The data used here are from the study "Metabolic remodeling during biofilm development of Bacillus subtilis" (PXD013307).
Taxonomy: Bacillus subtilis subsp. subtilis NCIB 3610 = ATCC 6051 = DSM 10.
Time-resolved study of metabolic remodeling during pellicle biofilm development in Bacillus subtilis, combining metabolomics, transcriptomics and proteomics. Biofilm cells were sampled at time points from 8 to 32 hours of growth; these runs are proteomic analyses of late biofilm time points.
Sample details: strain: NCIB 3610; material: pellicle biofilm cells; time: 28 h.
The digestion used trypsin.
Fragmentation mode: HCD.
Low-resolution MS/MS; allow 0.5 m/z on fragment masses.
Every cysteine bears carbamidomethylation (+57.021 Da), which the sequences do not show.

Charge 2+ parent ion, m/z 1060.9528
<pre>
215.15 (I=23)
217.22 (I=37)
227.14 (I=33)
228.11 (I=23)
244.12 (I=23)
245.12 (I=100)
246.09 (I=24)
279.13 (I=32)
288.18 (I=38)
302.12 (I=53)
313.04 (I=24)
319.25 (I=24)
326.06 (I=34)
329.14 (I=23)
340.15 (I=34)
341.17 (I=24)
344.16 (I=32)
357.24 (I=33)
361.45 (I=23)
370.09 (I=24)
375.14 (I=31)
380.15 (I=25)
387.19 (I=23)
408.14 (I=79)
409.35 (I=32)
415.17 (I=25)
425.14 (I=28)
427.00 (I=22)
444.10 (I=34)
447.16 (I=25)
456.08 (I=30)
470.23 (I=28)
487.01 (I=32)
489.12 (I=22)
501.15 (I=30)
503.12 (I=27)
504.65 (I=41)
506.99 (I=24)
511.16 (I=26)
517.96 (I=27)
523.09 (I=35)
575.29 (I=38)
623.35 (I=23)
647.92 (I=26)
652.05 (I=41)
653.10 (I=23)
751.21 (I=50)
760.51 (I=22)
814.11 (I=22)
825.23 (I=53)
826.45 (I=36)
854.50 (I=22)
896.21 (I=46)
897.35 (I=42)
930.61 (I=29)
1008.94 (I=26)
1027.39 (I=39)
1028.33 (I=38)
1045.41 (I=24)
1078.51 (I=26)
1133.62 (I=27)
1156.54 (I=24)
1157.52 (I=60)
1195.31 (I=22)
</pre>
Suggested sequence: DQ(deam)YDEVVDEMASYAESLR - good, 90%
PTMs: deamidation on Q2
Calculated monoisotopic mass: 2119.8892 Da
Precursor mass error: +0.9 ppm
Cleavages seen: 12 of 17
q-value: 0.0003
From protein: Putative aldehyde dehydrogenase DhaS (dhaS, O34660)
Protein's organism: Bacillus subtilis
Measured neutral mass: 2119.891 Da
Stretches of unproven order: D1-Q2, V7-D8, S12-Y13, A14-E15, L17-R18
Identified fragments:
288.18 → y2
375.14 → y3
575.29 → y5
825.23 → y7
896.21 → y8
1027.39 → y9
1156.54 → y10
245.12 → b2
408.14 → b3
523.09 → b4
652.05 → b5
751.21 → b6
380.15 → a3
653.10 → b5 iso1